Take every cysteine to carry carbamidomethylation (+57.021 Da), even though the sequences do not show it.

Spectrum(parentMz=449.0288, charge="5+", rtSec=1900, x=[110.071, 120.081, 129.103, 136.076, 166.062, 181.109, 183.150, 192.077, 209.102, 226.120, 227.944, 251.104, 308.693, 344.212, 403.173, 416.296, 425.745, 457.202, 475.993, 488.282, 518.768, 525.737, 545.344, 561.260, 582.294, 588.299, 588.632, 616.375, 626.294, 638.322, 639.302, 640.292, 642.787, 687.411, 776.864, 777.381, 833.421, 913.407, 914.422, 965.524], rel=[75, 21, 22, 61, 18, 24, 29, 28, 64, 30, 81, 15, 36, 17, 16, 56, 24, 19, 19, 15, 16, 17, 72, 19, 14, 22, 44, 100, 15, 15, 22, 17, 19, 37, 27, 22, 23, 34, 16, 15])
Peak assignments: 416.296 y3; 545.344 y4; 616.375 y5; 308.693 y5 2+; 687.411 y6; 344.212 y6 2+; 425.745 y7 2+; 965.524 y8; 518.768 y9 2+; 776.864 y13 2+; 833.421 y14 2+; 588.299 y15 3+; 913.407 b17 2+; 129.103 y1-H2O; 181.109 internal-AH-CO; 209.102 internal-AH; 626.294 internal-PIDYH; 110.071 Imm-H; 136.076 Imm-Y; 588.632 y15 3+ 13C
Likeliest peptide: NGVAHPIDYHTADYAAEIRK
Probability correct: 0.99
Mods: none; Formula: C99H149N29O31; Theoretical neutral mass: 2240.0974 Da; Intensity explained: 63%; Bond coverage: 10 of 19; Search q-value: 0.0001; Precursor neutral mass: 2240.108 Da

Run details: The study covers Mus musculus and Heterocephalus glaber. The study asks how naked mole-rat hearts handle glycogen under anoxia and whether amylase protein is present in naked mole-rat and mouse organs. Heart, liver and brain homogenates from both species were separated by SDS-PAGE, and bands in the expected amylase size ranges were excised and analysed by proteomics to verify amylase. Experimental condition: extract: in-gel tryptic digest. Digestion enzyme: trypsin. Fragmentation was carried out by HCD, with Orbitrap Exploris 480 as the instrument.